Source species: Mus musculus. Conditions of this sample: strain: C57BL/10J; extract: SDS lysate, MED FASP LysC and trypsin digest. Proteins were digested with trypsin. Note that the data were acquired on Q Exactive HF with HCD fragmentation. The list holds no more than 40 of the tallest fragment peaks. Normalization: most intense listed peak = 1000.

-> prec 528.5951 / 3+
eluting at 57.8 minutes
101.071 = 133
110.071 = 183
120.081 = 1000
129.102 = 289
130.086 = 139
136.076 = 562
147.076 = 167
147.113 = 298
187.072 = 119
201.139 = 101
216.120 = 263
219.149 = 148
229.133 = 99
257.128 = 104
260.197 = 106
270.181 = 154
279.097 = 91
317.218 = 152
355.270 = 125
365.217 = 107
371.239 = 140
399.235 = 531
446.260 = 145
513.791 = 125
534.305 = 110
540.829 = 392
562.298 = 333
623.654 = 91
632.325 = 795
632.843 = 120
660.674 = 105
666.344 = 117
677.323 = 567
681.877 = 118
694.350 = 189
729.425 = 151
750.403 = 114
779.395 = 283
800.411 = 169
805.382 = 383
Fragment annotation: {"y1 +K": 147.113, "y2 +L": 260.197, "y3 +G": 317.218, "y4 +E": 446.260, "y6 +GE": 632.325, "y7 +F": 779.395, "b3 +REI": 399.235, "b4 +Y": 562.298, "b5 +D": 677.323, "b6 +Q": 805.382, "y1-H2O": 129.102, "y1-NH3": 130.086, "a3": 371.239, "a4": 534.305, "internal-GE": 187.072, "internal-YD": 279.097, "imm(Q)": 101.071, "imm(F)": 120.081, "imm(Y)": 136.076}
Candidate peptides:
1) REIYDQFGEEGLK 99%
Chemical formula: C70H106N18O24
Precursor mass error: +0.5 ppm
Backbone bonds with an ion: 9 of 12
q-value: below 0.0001
Protein: DnaJ homolog subfamily B member 4 (Dnajb4, Q9D832)
Location: 61-73
Protein's organism: Mus musculus
Neutral mass: 1582.763 Da